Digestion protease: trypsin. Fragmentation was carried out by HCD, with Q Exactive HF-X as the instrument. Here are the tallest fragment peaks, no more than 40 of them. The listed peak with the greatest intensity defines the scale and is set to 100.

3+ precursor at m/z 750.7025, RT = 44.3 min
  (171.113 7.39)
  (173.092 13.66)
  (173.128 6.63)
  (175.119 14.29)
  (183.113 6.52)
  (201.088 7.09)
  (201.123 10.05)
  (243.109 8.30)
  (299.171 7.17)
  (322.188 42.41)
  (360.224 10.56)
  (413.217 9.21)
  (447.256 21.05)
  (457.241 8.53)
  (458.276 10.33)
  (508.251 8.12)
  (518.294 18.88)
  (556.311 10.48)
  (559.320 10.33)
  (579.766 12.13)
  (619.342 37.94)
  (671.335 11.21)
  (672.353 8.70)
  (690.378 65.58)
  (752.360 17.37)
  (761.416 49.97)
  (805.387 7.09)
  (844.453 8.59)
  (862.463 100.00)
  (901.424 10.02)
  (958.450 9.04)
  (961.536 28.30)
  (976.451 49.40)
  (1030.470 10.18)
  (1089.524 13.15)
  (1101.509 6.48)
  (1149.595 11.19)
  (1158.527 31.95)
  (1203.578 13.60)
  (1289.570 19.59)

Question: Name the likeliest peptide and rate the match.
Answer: AEKQVDTEEAGMVTAATASNVK
Est. probability: 0.99
Not ruled out: n/a

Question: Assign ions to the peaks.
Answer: 173.09 = a2, 173.13 = int(VT-28), 183.11 = int(VT-18), 201.09 = b2, 201.12 = int(VT), 360.22 = y3, 447.26 = y4, 457.24 = b4, 518.29 = y5, 556.31 = b5, 579.77 = b11^2+, 619.34 = y6, 671.34 = b6, 690.38 = y7, 761.42 = y8, 844.45 = y9-18, 862.46 = y9, 901.42 = b8, 961.54 = y10, 1030.47 = b9, 1101.51 = b10, 1149.60 = y12, 1158.53 = b11, 1289.57 = b12

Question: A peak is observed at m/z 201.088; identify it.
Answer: m/z 201.088 is b2: the first 2 residues (AE), charge 1+.